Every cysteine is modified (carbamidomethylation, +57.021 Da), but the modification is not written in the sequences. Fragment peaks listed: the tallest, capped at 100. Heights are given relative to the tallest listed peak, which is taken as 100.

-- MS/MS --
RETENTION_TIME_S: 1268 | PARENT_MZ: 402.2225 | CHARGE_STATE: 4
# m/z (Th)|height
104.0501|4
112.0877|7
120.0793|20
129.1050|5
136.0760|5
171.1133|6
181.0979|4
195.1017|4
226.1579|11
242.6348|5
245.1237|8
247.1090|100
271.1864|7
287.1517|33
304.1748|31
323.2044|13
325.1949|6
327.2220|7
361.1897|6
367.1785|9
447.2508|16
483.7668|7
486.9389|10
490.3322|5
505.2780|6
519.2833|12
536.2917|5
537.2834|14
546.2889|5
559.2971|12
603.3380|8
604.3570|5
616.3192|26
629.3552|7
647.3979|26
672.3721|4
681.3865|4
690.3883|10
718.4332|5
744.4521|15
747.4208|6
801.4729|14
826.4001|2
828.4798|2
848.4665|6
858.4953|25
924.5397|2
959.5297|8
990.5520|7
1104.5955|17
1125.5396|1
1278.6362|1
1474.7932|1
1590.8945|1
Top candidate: FRPTGGPPRAPPKPM
Match probability: 0.99
Alternatives: none
Theoretical neutral mass: 1604.8610 Da | Share of listed intensity explained: 60% | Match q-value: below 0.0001
Assignments:
* 104.05 = imm M
* 112.09 = imm R-NH3
* 120.08 = imm F
* 242.63 = b4-H2O++
* 247.11 = y2
* 287.15 = b2-NH3
* 304.17 = b2
* 323.20 = internal PPK
* 325.19 = internal PRA
* 447.25 = y8++
* 483.77 = b9++
* 486.94 = y14+++
* 519.28 = b10++
* 559.30 = b5
* 616.32 = b6
* 647.40 = internal PRAPPK
* 990.55 = y9
* 1104.60 = y11

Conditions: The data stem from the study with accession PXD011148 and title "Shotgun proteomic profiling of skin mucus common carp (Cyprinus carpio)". Material from Cyprinus carpio was analysed. Recorded for this sample: material: skin mucus; treatment: Ichthyophthirius multifiliis exposure by cohabitation; time: 9 days post-exposure; group: exposed 9 days. Proteolysis was carried out with trypsin. Tandem mass spectra were obtained on TripleTOF 5600.